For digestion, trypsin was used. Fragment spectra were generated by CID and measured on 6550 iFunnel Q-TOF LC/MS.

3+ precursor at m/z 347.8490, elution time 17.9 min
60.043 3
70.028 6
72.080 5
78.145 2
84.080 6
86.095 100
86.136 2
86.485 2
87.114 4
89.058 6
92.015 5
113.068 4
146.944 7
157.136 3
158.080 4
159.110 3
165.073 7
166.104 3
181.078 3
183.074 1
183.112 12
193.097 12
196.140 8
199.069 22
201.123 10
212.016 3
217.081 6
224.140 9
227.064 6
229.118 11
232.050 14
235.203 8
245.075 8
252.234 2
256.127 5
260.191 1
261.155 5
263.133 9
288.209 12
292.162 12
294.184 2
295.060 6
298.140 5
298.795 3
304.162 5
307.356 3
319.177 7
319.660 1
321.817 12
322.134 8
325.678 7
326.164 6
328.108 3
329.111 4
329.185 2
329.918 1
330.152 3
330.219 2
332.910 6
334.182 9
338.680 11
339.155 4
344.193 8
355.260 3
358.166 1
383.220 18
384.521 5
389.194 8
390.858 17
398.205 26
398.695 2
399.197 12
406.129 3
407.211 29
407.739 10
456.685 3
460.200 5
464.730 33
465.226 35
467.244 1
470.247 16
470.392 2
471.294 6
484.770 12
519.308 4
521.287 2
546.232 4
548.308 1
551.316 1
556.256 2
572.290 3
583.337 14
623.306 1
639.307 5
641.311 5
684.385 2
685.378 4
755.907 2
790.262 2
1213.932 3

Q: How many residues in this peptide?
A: Number of residues: 9.

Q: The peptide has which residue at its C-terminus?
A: R, arginine.

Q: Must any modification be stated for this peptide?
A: No.

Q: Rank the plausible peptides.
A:
1. LDETLSAHR, probability 99%

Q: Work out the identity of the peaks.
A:
86.095 → imm(L/I)
201.123 → a(2)
229.118 → b(2)
334.182 → y(6)-NH3^2
358.166 → b(3)
383.220 → y(3)
398.205 → y(7)-H2O^2
398.695 → y(7)-NH3^2
407.211 → y(7)^2
464.730 → y(8)^2
470.247 → y(4)
572.290 → b(5)
583.337 → y(5)
641.311 → b(6)-H2O
684.385 → y(6)

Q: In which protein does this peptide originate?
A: Sucrose synthase (L484_019552, W9S3U8, Morus notabilis), residues 16 to 24.